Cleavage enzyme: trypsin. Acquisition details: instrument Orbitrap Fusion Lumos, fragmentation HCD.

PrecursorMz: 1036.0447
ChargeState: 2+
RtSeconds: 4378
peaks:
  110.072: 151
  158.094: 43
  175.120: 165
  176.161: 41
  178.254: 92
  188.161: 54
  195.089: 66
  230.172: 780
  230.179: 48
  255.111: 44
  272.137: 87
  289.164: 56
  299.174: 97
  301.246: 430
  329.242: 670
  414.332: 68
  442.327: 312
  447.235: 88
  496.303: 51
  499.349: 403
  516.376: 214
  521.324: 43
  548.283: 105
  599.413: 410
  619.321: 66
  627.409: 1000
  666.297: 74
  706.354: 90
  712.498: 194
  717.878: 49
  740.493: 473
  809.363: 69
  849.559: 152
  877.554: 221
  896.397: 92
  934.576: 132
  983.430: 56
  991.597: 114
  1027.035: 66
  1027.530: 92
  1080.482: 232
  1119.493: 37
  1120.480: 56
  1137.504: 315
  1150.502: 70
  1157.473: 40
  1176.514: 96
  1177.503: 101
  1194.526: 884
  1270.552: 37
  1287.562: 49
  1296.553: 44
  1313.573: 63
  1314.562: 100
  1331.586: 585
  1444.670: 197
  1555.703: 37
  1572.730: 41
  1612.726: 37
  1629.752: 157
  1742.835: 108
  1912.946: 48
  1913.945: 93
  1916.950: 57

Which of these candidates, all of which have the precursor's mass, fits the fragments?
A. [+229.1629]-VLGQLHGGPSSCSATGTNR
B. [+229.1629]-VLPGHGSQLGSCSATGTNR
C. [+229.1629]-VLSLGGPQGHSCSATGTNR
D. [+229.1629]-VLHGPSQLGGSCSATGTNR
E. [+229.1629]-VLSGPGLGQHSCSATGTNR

[+229.1629]-VLGQLHGGPSSCSATGTNR, listed as A. Series b and y, matched ions: 26 for A, 12 for B, 12 for C, 12 for D and 14 for E.

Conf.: firm
Matched peaks: 110.072 = imm(H) | 158.094 = y1-NH3+ | 175.120 = y1+ | 195.089 = int HG | 230.172 = cleaved tag | 272.137 = y2-NH3+ | 289.164 = y2+ | 299.174 = int LGQ | 301.246 = a1+ | 329.242 = b1+ | 414.332 = a2+ | 442.327 = b2+ | 447.235 = y4+ | 499.349 = b3+ | 548.283 = y5+ | 599.413 = a4+ | 619.321 = y6+ | 627.409 = b4+ | 666.297 = y14++ | 706.354 = y7+ | 712.498 = a5+ | 717.878 = b13-H2O++ | 740.493 = b5+ | 809.363 = y8+ | 849.559 = a6+ | 877.554 = b6+ | 896.397 = y9+ | 934.576 = b7+ | 983.430 = y10+ | 991.597 = b8+ | 1027.035 = p-H2O++ | 1027.530 = p-NH3++ | 1080.482 = y11+ | 1119.493 = y12-H2O+ | 1120.480 = y12-NH3+ | 1137.504 = y12+ | 1176.514 = y13-H2O+ | 1177.503 = y13-NH3+ | 1194.526 = y13+ | 1313.573 = y14-H2O+ | 1314.562 = y14-NH3+ | 1331.586 = y14+ | 1444.670 = y15+ | 1555.703 = y16-NH3+ | 1572.730 = y16+ | 1612.726 = y17-NH3+ | 1629.752 = y17+ | 1742.835 = y18+